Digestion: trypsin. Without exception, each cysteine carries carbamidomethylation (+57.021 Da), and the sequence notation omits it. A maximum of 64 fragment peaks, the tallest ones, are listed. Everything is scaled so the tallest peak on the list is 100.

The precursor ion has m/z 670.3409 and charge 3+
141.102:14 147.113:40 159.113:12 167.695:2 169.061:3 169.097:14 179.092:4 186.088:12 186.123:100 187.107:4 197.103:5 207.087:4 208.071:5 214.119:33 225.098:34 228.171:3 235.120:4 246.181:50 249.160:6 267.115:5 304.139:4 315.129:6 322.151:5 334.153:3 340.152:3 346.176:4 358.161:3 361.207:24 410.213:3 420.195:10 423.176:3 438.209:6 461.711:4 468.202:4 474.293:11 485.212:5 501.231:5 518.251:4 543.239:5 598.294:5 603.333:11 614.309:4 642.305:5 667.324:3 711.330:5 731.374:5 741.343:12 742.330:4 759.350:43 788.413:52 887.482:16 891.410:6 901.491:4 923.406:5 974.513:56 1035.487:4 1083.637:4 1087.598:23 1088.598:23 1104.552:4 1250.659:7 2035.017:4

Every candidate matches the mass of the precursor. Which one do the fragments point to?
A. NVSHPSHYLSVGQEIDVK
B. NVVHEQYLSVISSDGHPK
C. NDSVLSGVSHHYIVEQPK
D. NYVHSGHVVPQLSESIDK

A fits best. b and y ions that find a matching peak: 15 for A, 2 for B, 1 for C and 1 for D.

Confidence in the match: confident
Labelled peaks: y1 at 147.113, int(VS-CO) at 159.113, int(VS-H2O) at 169.097, int(GQ) at 186.088, a2 at 186.123, int(VS) at 187.107, int(SH-CO) at 197.103, int(SH-H2O) at 207.087, b2 at 214.119, int(SH) at 225.098, y2-H2O at 228.171, int(HP) at 235.120, y2 at 246.181, int(SHP-H2O) at 304.139, int(GQE) at 315.129, int(SHP) at 322.151, int(EID-H2O) at 340.152, int(EID) at 358.161, y3 at 361.207, a4 at 410.213, b4-H2O at 420.195, b4 at 438.209, b8^2+ at 461.711, y4 at 474.293, int(PSHY) at 485.212, b9^2+ at 518.251, int(PSHYL) at 598.294, y5 at 603.333, b7-H2O at 741.343, b7-NH3 at 742.330, b7 at 759.350, y7 at 788.413, y8 at 887.482, y9 at 974.513, y10 at 1087.598, y10 M+1 at 1088.598, y11 at 1250.659